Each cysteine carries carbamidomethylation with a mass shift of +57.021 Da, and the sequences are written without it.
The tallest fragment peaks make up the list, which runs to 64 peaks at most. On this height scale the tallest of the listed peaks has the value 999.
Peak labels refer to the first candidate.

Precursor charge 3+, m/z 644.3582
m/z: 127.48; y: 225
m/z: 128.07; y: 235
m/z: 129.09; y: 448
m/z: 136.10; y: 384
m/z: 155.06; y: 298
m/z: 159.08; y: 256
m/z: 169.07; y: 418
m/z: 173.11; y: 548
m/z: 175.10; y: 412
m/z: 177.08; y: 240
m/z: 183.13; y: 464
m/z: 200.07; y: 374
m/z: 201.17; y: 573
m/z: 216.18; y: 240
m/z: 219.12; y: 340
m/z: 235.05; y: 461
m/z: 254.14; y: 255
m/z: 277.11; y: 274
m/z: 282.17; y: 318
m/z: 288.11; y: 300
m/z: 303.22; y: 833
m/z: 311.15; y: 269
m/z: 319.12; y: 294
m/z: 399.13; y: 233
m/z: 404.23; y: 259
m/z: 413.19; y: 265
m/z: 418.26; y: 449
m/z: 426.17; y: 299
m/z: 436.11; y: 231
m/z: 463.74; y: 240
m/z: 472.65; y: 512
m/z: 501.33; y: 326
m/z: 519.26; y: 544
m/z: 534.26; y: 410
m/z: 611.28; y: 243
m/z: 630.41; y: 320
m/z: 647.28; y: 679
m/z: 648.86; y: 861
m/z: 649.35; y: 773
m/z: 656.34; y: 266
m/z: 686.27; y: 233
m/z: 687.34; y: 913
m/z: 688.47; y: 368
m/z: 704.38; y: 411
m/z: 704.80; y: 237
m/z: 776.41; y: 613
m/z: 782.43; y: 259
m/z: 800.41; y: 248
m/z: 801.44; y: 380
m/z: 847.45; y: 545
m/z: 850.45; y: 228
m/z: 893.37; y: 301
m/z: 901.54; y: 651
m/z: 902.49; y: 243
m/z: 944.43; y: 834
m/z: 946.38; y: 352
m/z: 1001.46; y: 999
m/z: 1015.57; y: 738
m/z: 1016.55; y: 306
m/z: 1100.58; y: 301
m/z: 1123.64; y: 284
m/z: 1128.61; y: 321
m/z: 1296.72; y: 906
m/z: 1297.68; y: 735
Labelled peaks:
mz,ion
175.10,y1 +R
303.22,y2 +K
418.26,y3 +D
630.41,y5 +LV
687.34,y6 +G
800.41,y7 +L
901.54,y8 +T
1015.57,y9 +N
1128.61,y10 +I
1296.72,y12 +PA
648.86,y12^2+
611.28,y17^3+
201.17,b2 +VT
782.43,y7-H2O
183.13,b2-H2O
254.14,b3-H2O
173.11,a2
688.47,y6 isotope
902.49,y8 isotope
1016.55,y9 isotope
1297.68,y12 isotope
Proposed sequence: VTASFEPAINTLGLVDKR
Certainty: very high
Modifications: none
Precursor mass error: +0.2 ppm
Intensity explained: 40%
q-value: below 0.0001
Protein match: PAP fibrillin (Tery_3872, Q10XW4)
Protein's organism: Trichodesmium erythraeum
Order not fixed by the main ion series: A3-E6, P7-A8, L14-V15

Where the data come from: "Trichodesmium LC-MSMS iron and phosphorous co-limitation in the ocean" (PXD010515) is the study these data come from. Sample origin: Trichodesmium erythraeum IMS101. Conditions of this sample: strain: IMS101. Enzyme: trypsin. Spectrometer: Orbitrap Fusion. Fragments were measured at unit resolution, so match them within 0.5 m/z.